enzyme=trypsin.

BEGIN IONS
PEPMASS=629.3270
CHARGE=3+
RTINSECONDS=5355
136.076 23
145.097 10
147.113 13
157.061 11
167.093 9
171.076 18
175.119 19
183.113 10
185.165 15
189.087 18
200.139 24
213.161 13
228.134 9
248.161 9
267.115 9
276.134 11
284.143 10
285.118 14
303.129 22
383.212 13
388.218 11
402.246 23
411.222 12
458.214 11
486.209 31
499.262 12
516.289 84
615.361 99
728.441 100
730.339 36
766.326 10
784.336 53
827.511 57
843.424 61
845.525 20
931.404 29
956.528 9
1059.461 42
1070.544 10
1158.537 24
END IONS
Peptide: GSFH(cam)PSNFQVLVNGGIR (prob. 0.40) or (cam)-GSFHPSNFQVLVNGGIR (prob. 0.30)
Positional isomers that this scan does not fully resolve.
Fragment assignments for the first candidate: 175.12 y1, 402.25 y4, 516.29 y5, 615.36 y6, 728.44 y7, 827.51 y8, 486.21 b4, 784.34 b7, 931.40 b8, 1059.46 b9, 1158.54 b10, 499.26 y5-NH3, 766.33 b7-H2O, 458.21 a4, 185.17 internal VL-CO, 200.14 internal QV-CO, 213.16 internal VL, 228.13 internal QV, 276.13 internal FQ